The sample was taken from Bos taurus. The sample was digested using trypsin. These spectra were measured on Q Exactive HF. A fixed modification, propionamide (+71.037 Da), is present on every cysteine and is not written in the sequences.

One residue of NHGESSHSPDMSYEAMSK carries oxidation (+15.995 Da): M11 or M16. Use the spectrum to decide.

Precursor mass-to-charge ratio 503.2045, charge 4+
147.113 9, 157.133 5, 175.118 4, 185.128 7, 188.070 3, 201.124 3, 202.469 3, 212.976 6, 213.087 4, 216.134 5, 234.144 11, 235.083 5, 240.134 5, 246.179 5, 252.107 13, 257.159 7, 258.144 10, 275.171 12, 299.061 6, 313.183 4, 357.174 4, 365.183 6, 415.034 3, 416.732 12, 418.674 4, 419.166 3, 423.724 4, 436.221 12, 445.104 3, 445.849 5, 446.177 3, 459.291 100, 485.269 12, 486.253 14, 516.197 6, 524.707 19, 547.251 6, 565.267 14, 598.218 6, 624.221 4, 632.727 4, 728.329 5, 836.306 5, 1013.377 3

Assigned site M11: NHGESSHSPDM[Oxidation]SYEAMSK. A fit to y3 at 365.183, y4 at 436.221 and y5 at 565.267 is obtained with M11 and not with M16.

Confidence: almost certain, 99%
Assignments: 524.71 [b10 2+]; 565.27 [y5]; 252.11 [b2]; 436.22 [y4]; 234.14 [y2]; 147.11 [y1]; 516.20 [b10-NH3 2+]; 365.18 [y3]; 598.22 [b11 2+]; 547.25 [y5-H2O]; 216.13 [y2-H2O]; 235.08 [b2-NH3]; 728.33 [y6]; 632.73 [b12-H2O 2+]; 418.67 [b8 2+]